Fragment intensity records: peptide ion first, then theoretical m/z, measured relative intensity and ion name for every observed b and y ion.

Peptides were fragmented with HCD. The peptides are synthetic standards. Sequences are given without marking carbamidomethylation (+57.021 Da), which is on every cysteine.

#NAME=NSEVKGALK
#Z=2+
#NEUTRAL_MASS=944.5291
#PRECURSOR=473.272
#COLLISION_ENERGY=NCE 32
Peak m/z	relative abundance	label
147.113	78	y1
202.082	57	b2
258.679	1	y5^2+
260.197	18	y2
308.213	8	y6^2+
331.125	35	b3
331.234	5	y3
372.734	8	y7^2+
388.255	64	y4
416.250	100	y8^2+
430.193	9	b4
516.350	51	y5
615.310	3	b6
615.419	69	y6
686.347	20	b7
744.461	70	y7
799.431	14	b8
831.493	35	y8

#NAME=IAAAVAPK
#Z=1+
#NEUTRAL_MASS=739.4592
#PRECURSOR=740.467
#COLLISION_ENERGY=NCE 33
Peak m/z	relative abundance	label
147.113	15	y1
185.128	15	b2
244.166	100	y2
256.166	46	b3
315.203	81	y3
327.203	76	b4
414.271	18	y4
426.271	51	b5
485.308	7	y5
497.308	30	b6
556.345	10	y6

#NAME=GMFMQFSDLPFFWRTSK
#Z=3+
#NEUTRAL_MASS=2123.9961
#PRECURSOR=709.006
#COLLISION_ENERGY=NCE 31
Peak m/z	relative abundance	label
147.113	9	y1
189.069	25	b2
234.145	4	y2
335.193	4	y3
336.138	41	b3
412.724	2	y6^2+
467.178	3	b4
491.294	11	y4
534.785	46	y8^2+
591.327	19	y9^2+
648.840	4	y10^2+
677.373	22	y5
692.356	21	y11^2+
765.891	30	y12^2+
824.441	21	y6
829.920	20	y13^2+
895.440	18	y14^2+
968.974	9	y15^2+
971.510	13	y7
1068.562	100	y8
1181.647	16	y9
1296.674	7	y10
1383.706	13	y11
1530.774	7	y12
1658.833	1	y13